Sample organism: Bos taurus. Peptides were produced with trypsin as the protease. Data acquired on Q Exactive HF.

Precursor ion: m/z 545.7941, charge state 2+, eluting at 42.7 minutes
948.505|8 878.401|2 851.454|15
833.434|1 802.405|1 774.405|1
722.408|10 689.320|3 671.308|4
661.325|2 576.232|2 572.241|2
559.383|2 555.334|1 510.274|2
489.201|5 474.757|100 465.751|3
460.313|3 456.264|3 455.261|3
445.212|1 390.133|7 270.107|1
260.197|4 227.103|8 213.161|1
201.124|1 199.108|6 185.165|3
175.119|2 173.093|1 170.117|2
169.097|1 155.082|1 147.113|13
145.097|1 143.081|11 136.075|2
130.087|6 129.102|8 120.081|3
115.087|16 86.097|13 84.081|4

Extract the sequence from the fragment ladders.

The precursor sits at m/z 545.7941 with charge 2+, so the neutral mass is 1089.574 Da.

The y-ion series, read from the C-terminus, with a start of 19.018 (water plus a proton):
y1 147.113: +128.095 = K
y2 260.197: +113.084 = L/I
y4 460.313: +200.116 = maybe L/I + S, or T + V; order not shown
y5 559.383: +99.070 = V
y6 722.408: +163.025 = M(+31.99)
y7 851.454: +129.046 = E
y8 948.505: +97.051 = P
Gap from the last y ion to MH+: 142.08 = a mass that would fit A + A

What the steps support is <gap 142.08>PEM[Dioxidation]V<gap 200.116>LK; they leave the rest open. Mass does not tell L from I, so L stands for either.

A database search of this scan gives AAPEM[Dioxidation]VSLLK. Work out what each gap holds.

142.08 = AA (calculated 142.074)
200.116 = SL (calculated 200.116)
The peptide's calculated mass is 1089.574 Da.

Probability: 90%
Peak assignments:
84.08: imm(K-NH3)
86.10: imm(L/I)
115.09: a2
129.10: y1-H2O
130.09: y1-NH3
143.08: b2
147.11: y1
169.10: int. AP
199.11: int. PE-CO
201.12: int. SL
227.10: int. PE
260.20: y2
390.13: int. PEM[Dioxidation]
460.31: y4
465.75: y8-H2O++
474.76: y8++
489.20: int. PEM[Dioxidation]V
510.27: y9++
559.38: y5
576.23: int. PEM[Dioxidation]VS
689.32: int. PEM[Dioxidation]VSL
722.41: y6
851.45: y7
948.51: y8